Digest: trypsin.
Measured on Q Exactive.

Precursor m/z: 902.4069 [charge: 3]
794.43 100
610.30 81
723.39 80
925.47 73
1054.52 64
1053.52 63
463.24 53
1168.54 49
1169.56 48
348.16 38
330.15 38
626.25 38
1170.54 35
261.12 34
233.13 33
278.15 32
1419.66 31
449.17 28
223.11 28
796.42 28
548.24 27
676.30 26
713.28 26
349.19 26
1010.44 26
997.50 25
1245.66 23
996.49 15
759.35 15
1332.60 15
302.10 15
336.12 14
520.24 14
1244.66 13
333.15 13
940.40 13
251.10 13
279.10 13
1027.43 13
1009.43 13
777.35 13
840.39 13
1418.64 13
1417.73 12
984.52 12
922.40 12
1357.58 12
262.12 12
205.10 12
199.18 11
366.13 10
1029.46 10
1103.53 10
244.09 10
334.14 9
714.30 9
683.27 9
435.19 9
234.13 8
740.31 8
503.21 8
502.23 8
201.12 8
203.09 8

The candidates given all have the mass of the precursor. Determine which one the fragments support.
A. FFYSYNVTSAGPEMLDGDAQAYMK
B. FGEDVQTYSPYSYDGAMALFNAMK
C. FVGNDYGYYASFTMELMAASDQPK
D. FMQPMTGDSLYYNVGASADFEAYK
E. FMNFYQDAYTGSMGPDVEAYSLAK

FGEDVQTYSPYSYDGAMALFNAMK, choice B. b and y ion matches: 1 for A, 19 for B, 0 for C, 0 for D and 0 for E.

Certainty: 0.99
Ions assigned: 278.15 y2 +MK, 349.19 y3 +A, 463.24 y4 +N, 610.30 y5 +F, 723.39 y6 +L, 794.43 y7 +A, 925.47 y8 +M, 996.49 y9 +A, 1053.52 y10 +G, 1168.54 y11 +D, 1418.64 y13 +SY, 205.10 b2 +FG, 334.14 b3 +E, 449.17 b4 +D, 548.24 b5 +V, 676.30 b6 +Q, 777.35 b7 +T, 940.40 b8 +Y, 1027.43 b9 +S, 261.12 y2-NH3, 759.35 b7-H2O, 922.40 b8-H2O, 1009.43 b9-H2O, 1357.58 b12-NH3, 520.24 a5, 203.09 int AM, 223.11 int YS-CO, 244.09 int DGA, 251.10 int YS, 262.12 int FN, 279.10 int YD, 302.10 int GED, 330.15 int YSP-H2O, 333.15 int FNA, 336.12 int YDG, 348.16 int YSP, 366.13 int SYD, 435.19 int SPYS, 626.25 int PYSYD, 683.27 int PYSYDG, 1054.52 y10 M+1